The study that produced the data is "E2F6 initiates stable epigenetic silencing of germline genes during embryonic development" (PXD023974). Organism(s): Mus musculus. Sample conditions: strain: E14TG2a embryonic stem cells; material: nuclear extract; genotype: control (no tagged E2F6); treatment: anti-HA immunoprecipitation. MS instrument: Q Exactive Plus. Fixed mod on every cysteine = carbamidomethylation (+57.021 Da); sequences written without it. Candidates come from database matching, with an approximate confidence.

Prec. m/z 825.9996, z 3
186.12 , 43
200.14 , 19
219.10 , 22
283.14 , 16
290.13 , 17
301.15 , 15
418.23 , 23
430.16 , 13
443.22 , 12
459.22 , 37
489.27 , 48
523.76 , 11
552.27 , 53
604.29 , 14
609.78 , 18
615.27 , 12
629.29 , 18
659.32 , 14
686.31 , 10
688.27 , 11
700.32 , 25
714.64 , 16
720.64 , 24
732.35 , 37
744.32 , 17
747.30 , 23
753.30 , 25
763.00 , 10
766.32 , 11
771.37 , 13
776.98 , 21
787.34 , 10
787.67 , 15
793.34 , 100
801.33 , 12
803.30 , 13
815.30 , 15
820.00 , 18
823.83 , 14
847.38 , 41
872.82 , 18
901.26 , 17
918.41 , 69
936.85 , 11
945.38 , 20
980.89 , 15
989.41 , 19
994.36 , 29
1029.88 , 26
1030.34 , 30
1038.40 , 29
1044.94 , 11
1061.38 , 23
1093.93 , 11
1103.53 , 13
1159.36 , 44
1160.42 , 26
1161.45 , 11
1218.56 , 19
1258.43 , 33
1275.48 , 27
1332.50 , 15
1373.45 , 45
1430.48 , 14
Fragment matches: 793.34 = prec-H3PO4^3 | 918.41 = y10 | 552.27 = y12^2 | 489.27 = y5 | 1373.45 = b12 | 1159.36 = b10 | 186.12 = b2 | 847.38 = y9 | 732.35 = y8 | 459.22 = b5 | 1258.43 = b11 | 994.36 = b19^2 | 1275.48 = b12-H3PO4 | 1029.88 = b20^2 | 1061.38 = b10-H3PO4 | 418.23 = y4 | 219.10 = y2 | 945.38 = b19-H3PO4^2 | 1218.56 = y13 | 200.14 = internal KA | 820.00 = prec-H2O^3 | 872.82 = b16^2 | 609.78 = y13^2 | 290.13 = y3 | 980.89 = b20-H3PO4^2 | 301.15 = internal DGK | 815.30 = b15^2 | 1332.50 = b13-H3PO4 | 1430.48 = b13 | 823.83 = b16-H3PO4^2 | 659.32 = y14^2 | 604.29 = y6 | 803.30 = b8-H3PO4 | 1103.53 = y12 | 766.32 = b15-H3PO4^2 | 1044.94 = b21-H3PO4^2 | 1093.93 = b21^2 | 936.85 = b18^2 | 688.27 = b7-H3PO4 | 523.76 = y11^2
Putative IDs:
1) KGTGDCS[Phospho]DEEVDGKADGADAKAAE (95%)
Formula: C93H151N28O47PS
Calculated mass: 2474.9745 Da
Precursor neutral mass: 2474.977 Da
Order not fixed by the main ion series: K1-G2, T3-D5, C6-E10, G17-A18, A23-E24